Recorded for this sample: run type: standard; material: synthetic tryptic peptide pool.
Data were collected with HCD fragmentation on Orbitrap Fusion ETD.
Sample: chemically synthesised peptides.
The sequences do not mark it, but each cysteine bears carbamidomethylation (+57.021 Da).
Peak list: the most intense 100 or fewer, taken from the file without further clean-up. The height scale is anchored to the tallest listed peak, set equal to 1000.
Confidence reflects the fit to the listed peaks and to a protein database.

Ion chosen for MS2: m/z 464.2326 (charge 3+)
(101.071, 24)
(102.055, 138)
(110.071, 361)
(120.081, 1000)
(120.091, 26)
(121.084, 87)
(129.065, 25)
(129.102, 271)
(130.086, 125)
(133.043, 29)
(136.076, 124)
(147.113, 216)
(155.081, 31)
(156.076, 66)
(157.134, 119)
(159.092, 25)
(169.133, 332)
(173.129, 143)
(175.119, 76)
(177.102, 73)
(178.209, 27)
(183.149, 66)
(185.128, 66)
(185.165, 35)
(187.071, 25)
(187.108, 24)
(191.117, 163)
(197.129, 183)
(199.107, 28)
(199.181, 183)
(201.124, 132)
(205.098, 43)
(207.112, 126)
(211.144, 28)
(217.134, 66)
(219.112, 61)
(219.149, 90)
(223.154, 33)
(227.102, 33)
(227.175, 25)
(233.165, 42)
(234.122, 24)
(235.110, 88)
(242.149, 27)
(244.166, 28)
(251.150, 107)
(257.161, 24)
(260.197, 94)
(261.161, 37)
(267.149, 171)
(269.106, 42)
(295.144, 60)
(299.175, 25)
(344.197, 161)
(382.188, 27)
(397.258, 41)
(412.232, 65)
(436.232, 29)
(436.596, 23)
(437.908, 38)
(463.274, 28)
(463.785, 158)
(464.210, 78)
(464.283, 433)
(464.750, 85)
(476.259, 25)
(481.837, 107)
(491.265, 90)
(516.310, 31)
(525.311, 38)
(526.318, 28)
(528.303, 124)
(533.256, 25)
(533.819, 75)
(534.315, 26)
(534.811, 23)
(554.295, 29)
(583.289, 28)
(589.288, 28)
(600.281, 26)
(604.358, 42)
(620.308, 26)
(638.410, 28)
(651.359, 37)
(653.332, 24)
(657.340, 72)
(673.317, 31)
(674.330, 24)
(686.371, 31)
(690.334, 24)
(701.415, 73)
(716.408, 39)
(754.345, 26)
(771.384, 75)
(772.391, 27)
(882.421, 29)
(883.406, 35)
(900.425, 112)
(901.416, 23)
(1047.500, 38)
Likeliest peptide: PVFFENEMHLK, probability 99%
Modifications: none; Monoisotopic mass: 1389.6751 Da; Precursor mass error: +0.6 ppm; Share of listed intensity explained: 49%; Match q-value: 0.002; Measured neutral mass: 1389.676 Da; Specificity: one end was not made by the enzyme; Residues the ladder does not order: P1-V2, E7-M8
Labelled peaks:
147.113,y1 +K
260.197,y2 +L
397.258,y3 +H
657.340,y5 +EM
771.384,y6 +N
900.425,y7 +E
1047.500,y8 +F
197.129,b2 +PV
344.197,b3 +F
491.265,b4 +F
620.308,b5 +E
129.102,y1-H2O
130.086,y1-NH3
882.421,y7-H2O
883.406,y7-NH3
169.133,a2
463.274,a4
223.154,internal HL-CO
251.150,internal HL
267.149,internal FF-CO
269.106,internal MH
295.144,internal FF
382.188,internal MHL
102.055,E immonium
110.071,H immonium
120.081,F immonium
121.084,F immonium iso1
772.391,y6 iso1
901.416,y7 iso1